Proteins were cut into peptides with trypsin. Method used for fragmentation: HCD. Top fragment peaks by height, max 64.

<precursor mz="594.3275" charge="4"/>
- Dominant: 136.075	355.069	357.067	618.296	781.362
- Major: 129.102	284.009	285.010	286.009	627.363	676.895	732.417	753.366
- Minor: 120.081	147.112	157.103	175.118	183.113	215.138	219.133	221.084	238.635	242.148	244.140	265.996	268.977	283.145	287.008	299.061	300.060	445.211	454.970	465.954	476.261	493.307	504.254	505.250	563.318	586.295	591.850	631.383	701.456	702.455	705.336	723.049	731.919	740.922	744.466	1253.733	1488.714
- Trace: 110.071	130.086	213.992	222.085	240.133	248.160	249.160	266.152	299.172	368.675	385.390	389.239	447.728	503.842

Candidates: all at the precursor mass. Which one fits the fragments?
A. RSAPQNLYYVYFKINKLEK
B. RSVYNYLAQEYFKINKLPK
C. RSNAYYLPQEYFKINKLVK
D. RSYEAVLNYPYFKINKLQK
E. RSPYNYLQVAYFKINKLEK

Candidate E.

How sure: very strong, 99%
Assigned peaks:
120.081 → Imm-F
129.102 → y1-H2O
130.086 → y1-NH3
136.075 → Imm-Y
147.112 → y1
242.148 → internal LQ
244.140 → b2
299.172 → internal QVA
389.239 → y3
447.728 → b7++
476.261 → a4
504.254 → b4
591.850 → y9++
618.296 → b5
627.363 → y10++
631.383 → y5
676.895 → y11++
731.919 → y12-H2O++
732.417 → y12-NH3++
740.922 → y12++
744.466 → y6
753.366 → a6
781.362 → b6
1253.733 → y10